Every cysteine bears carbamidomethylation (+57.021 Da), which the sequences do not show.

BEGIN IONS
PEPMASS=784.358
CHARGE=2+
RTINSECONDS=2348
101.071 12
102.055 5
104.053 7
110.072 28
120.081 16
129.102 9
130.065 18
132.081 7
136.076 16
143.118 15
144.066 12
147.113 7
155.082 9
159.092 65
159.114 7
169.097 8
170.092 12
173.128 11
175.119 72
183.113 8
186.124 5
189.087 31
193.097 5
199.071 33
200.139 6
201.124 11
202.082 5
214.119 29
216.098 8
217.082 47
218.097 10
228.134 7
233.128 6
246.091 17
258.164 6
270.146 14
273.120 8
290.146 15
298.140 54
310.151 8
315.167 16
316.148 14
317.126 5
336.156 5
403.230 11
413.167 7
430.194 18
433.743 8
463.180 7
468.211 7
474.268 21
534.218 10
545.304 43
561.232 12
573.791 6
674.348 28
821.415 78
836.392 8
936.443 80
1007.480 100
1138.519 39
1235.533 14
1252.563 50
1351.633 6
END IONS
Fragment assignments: 102.055 = imm E; 104.053 = imm M; 120.081 = imm F; 173.128 = int TV-CO; 175.119 = y1; 183.113 = int TV-H2O; 186.124 = int VN-CO; 189.087 = a2; 199.071 = b2-H2O; 201.124 = int TV; 214.119 = int VN; 217.082 = b2; 218.097 = int NM-CO; 246.091 = int NM; 273.120 = y2-NH3; 290.146 = y2; 298.140 = b3-H2O; 315.167 = int TVN; 316.148 = b3; 317.126 = int NMA; 403.230 = y3; 413.167 = b4-NH3; 430.194 = b4; 463.180 = int ADFE; 474.268 = y4; 545.304 = y5; 561.232 = b5; 674.348 = y6; 821.415 = y7; 936.443 = y8; 1007.480 = y9; 1138.519 = y10; 1235.533 = y11-NH3; 1252.563 = y11; 1351.633 = y12
Rank 1: DTVNMADFEAAIDR (prob. 99%)
Elemental formula: C65H102N18O25S | Theoretical neutral mass: 1566.6984 Da | Residues the ladder does not order: D1-T2

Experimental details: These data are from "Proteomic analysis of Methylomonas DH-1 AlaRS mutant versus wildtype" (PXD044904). Sample source (organism): Methylomonas sp. Cell lysate proteins (100 µg) in TEAB reduced with DTT, alkylated with IAA, trypsin-digested, desalted on Oasis HLB; nanoLC on PepMap C18 50 cm, 130 min gradient; Q Exactive Plus positive mode, data-dependent top 12. The sample: strain: DH-1; material: cells; medium: nitrate mineral salts medium with 20% methane. Proteolysis: trypsin. Mass spectrometer Q Exactive Plus, fragmentation HCD.